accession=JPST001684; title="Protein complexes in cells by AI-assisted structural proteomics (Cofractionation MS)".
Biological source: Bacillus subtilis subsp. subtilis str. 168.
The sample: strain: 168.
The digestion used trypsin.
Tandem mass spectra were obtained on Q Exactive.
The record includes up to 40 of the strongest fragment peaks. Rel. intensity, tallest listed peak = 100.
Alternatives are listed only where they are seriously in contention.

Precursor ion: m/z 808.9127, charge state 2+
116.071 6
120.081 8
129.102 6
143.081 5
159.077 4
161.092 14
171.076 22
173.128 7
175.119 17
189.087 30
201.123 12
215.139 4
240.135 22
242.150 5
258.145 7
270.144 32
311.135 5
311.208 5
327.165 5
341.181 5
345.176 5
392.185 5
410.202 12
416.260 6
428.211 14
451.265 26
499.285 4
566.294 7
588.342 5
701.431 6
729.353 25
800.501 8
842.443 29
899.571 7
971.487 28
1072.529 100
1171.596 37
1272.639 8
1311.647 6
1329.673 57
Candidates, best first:
- STVGTVTEIYDYLR - very strong
PTMs: none; Elemental formula: C72H113N17O25; Calculated mass: 1615.8094 Da; Precursor error: +0.9 ppm; Explained intensity: 84%; Protein: UvrABC system protein A (uvrA, O34863); Position in protein: 98-111; Measured neutral mass: 1615.811 Da; Order not fixed by the main ion series: S1-T2, Y12-L13
Identified fragments: 159.077 [int GT], 161.092 [a2], 171.076 [b2-H2O], 173.128 [int TV-CO], 175.119 [y1], 189.087 [b2], 201.123 [int TV], 240.135 [int TVG-H2O], 258.145 [int TVG], 270.144 [b3-H2O], 327.165 [b4-H2O], 345.176 [b4], 392.185 [int IYD], 428.211 [b5-H2O], 451.265 [y3], 566.294 [y4], 729.353 [y5], 842.443 [y6], 971.487 [y7], 1072.529 [y8], 1171.596 [y9], 1272.639 [y10], 1311.647 [y11-H2O], 1329.673 [y11]